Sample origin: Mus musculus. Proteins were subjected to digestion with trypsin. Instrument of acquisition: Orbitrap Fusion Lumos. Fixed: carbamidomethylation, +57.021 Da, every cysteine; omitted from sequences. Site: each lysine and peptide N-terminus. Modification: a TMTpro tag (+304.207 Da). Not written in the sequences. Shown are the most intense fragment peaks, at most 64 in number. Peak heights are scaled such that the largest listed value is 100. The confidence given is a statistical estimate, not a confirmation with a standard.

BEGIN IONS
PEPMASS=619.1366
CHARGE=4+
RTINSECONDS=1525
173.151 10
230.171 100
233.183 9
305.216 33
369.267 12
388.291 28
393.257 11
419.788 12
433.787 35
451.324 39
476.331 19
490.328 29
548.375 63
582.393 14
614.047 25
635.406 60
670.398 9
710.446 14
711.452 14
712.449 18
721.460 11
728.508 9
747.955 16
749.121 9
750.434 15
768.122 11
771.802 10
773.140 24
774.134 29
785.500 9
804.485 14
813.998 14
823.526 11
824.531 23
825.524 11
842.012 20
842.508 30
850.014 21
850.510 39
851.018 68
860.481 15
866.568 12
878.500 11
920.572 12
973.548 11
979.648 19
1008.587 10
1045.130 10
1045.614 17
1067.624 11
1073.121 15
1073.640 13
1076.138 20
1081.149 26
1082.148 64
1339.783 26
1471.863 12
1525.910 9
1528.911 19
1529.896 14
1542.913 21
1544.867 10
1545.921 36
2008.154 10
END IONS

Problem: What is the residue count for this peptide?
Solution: It contains 11 residues.

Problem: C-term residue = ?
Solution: Lysine, written K.

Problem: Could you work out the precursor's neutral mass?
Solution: Neutral mass = 4 × (m/z − 1.00728) = 2472.517 Da.

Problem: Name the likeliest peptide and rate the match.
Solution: KELPSKQDSPK
Estimated probability: 0.99

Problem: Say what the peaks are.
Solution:
intact tag	305.216
b1²⁺	369.267
b2²⁺	433.787
y1	451.324
b3²⁺	490.328
y2	548.375
y3	635.406
y8²⁺	747.955
y4	750.434
y9²⁺	804.485
y5-H2O	860.481
b2	866.568
y5	878.500
b3	979.648

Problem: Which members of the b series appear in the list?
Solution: b1, b2 and b3.

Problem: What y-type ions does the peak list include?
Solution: y1, y2, y3, y4, y5, y8 and y9.

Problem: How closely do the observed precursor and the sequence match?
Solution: The theoretical m/z is 619.1337, which gives an error of +4.6 ppm.